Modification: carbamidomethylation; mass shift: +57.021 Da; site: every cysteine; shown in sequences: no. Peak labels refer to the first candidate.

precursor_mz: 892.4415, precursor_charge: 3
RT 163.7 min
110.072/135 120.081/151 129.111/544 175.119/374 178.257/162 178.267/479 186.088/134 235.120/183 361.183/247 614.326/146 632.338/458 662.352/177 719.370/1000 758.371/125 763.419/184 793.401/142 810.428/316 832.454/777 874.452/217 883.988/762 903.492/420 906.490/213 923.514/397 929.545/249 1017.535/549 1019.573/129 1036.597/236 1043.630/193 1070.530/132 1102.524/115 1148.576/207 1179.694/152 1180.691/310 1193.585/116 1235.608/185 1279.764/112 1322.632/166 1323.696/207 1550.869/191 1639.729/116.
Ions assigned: y1 = 175.12 | y3 = 361.18 | y6 = 632.34 | y7 = 719.37 | y8 = 832.45 | y9 = 903.49 | y10 = 1017.54 | y11 = 1148.58 | y12 = 1235.61 | y13 = 1322.63 | y16 = 1639.73 | b8 = 810.43 | b9 = 923.51 | b10 = 1036.60 | y6-H2O = 614.33 | b8-NH3 = 793.40 | b9-NH3 = 906.49 | b10-NH3 = 1019.57 | int(NA) = 186.09 | H immonium = 110.07 | F immonium = 120.08
Putative IDs: {"QHIGFGGLLLSDDSSMNALSGTIGER": 0.99}
Modified residues: none
Calculated monoisotopic mass: 2674.3021 Da
Precursor mass error: +0.2 ppm
Explained intensity: 59%
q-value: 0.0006
Protein match: beta-N-acetylhexosaminidase (RHE_CH01820, Q2K973)
Organism: Rhizobium etli
Observed mass: 2674.303 Da
Order taken from the database: Q1-L8, S11-D13, G21-I23, G24-E25

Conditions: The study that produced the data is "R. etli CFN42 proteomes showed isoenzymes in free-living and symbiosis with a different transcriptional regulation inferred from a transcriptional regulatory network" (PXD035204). The specimen is from Rhizobium etli CFN 42. Comparative proteomics of Rhizobium etli CFN42 grown free-living for 6 h in ammonium-succinate minimal medium versus bacteroids isolated from Phaseolus vulgaris nodules at 18 days post-inoculation. Protein profiles were used to identify condition-specific isoenzymes and to infer transcriptional regulatory networks for each state. Experimental condition: strain: CFN42; material: free-living cells; setting: free-living culture; time: 6 h growth; medium: minimal medium with ammonium chloride and succinate. enzyme=trypsin. Which instrument and fragmentation? LTQ and HCD.